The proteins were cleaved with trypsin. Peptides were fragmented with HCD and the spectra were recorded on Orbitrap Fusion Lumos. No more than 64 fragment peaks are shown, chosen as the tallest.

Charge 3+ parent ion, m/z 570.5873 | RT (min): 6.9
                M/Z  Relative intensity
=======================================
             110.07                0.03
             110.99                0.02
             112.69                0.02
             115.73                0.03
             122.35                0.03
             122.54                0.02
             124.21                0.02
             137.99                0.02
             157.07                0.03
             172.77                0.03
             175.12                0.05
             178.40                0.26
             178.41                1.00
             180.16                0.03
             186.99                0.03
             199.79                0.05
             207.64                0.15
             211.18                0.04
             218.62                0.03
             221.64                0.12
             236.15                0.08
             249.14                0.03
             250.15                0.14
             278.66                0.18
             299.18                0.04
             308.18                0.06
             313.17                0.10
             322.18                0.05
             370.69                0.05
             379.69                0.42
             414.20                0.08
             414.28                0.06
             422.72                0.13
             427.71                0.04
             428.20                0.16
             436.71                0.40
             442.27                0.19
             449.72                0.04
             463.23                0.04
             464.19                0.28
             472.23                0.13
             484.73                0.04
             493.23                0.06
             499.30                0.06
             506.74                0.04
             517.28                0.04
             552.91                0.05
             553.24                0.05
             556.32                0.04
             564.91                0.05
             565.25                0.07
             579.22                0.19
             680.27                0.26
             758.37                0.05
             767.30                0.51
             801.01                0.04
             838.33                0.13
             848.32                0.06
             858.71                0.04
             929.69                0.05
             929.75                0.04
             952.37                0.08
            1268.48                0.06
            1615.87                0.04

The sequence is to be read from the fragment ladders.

At charge 3+, a precursor m/z of 570.5873 gives a neutral mass of 1708.740 Da.

y series, C-terminal residue first, counted from water plus a proton (19.018):
y1 175.12: +156.10 = R
y3 464.19: +289.07 = a gap consistent with C(+57.02) + E
y4 579.22: +115.03 = D
y5 680.27: +101.05 = T
y6 767.30: +87.03 = S
y7 838.33: +71.03 = A
y8 952.37: +114.04 = N
y 1268.48: +316.11 = a gap, not read here
MH+ minus the last y ion: 441.27 = H with the terminal +304.21

b series | from N-terminus | start H+ (1.007):
b1 442.27: +441.26 = H with the terminal +304.21
b2 499.30: +57.03 = G
b3 556.32: +57.02 = G
b5 758.37: +202.05 = a gap consistent with D + S

From these steps alone: [+304.2071]-HGG{202.05}NASTD{289.07}R.

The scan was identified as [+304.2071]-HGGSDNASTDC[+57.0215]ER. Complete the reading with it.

202.05: SD, 202.059 by calculation
289.07: C[+57.0215]E, 289.073 by calculation
Peptide mass: 1708.740 Da (calculated).

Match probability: 99%
Ions assigned: 175.12 [y1+], 464.19 [y3+], 579.22 [y4+], 680.27 [y5+], 767.30 [y6+], 838.33 [y7+], 952.37 [y8+], 1268.48 [y12+], 442.27 [b1+], 221.64 [b1++], 499.30 [b2+], 250.15 [b2++], 556.32 [b3+], 278.66 [b3++], 322.18 [b4++], 758.37 [b5+], 379.69 [b5++], 436.71 [b6++], 472.23 [b7++], 313.17 [b4-H2O++], 370.69 [b5-H2O++], 427.71 [b6-H2O++], 428.20 [b6-NH3++], 463.23 [b7-H2O++], 506.74 [b8-H2O++], 414.28 [a1+], 564.91 [parent-NH3+++], 110.07 [imm(H)], 565.25 [parent-NH3+++ 13C]